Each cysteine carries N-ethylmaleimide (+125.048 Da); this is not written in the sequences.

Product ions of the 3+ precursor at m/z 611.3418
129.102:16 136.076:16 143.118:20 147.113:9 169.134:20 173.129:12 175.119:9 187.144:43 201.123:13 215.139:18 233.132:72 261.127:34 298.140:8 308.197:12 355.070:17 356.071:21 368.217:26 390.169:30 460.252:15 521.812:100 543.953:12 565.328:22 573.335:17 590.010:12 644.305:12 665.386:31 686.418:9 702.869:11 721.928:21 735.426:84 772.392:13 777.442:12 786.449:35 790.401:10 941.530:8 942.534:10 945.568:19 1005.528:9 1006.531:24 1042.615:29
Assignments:
y9²⁺ 521.812
y6 735.426
a2 233.132
y14²⁺ 786.449
b2 261.127
y12²⁺ 665.386
b3 390.169
y9 1042.615
y6²⁺ 368.217
y10²⁺ 565.328
y13²⁺ 721.928
y8 945.568
y1-H2O 129.102
b7-H2O 772.392
internal-LS 201.123
internal-LS-CO 173.129
y14-H2O²⁺ 777.442
internal-PPI 308.197
precursor-CH4SO³⁺ 590.010
b7 790.401
y1 147.113
Interpretation: M[Oxidation]IELSLSPPIPTHRPK
Probability correct: 99%
Monoisotopic mass: 1831.0026 Da | Mass error: +0.5 ppm | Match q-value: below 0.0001 | Protein match: Transforming acidic coiled-coil protein D-TACC (tacc, Q9NJH5) | Organism: Drosophila melanogaster | Neutral mass: 1831.004 Da

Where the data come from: Sample origin: Drosophila melanogaster. The sample: strain: S2R+; material: cells; genotype: control knockdown (lacZ dsRNA). Proteins were subjected to digestion with trypsin. Measured on Q Exactive Plus (HCD).